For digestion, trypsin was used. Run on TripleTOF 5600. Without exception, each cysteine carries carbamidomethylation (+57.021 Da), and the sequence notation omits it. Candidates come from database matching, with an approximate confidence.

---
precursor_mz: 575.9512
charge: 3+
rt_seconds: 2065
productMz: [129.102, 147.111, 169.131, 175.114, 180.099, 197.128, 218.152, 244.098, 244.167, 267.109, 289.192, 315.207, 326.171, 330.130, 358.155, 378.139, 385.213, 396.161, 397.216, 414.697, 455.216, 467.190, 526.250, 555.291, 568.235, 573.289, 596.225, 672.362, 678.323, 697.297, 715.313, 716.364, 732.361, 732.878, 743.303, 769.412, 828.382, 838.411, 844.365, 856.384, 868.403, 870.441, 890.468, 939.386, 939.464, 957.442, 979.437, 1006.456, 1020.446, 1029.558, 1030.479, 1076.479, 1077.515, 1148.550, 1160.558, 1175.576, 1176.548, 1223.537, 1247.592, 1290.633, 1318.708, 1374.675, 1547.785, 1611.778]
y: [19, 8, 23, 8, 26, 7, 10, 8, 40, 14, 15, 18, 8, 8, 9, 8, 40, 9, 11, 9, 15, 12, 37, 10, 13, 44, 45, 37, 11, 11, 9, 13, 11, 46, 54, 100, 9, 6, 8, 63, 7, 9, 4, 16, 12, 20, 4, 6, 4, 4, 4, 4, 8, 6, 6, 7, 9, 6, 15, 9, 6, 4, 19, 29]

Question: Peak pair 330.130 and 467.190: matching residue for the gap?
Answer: For a gap of 137.060, the match is histidine (H), with residue mass 137.059.

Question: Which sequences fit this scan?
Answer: AEEHEFLTPVEEAPK
Confidence: 99%

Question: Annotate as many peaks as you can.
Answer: {"y1": 147.11, "y2": 244.17, "y3": 315.21, "y5": 573.29, "y6": 672.36, "y7": 769.41, "y7++": 385.21, "y8": 870.44, "b3": 330.13, "b4": 467.19, "b5": 596.23, "b6": 743.30, "b7": 856.38, "b8": 957.44, "y1-H2O": 129.10, "a5": 568.24, "int. PV": 197.13, "int. EH": 267.11, "int. PVE": 326.17, "int. PVEE": 455.22, "int. PVEEA": 526.25}

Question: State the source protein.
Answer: Rho GDP dissociation inhibitor (GDI) gamma (LOC109058320, A0A8C2E593), residues 173 to 187.

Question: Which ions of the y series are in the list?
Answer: y1, y2, y3, y5, y6, y7 and y8.

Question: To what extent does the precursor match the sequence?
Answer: Calc. m/z 575.9492, error +3.5 ppm.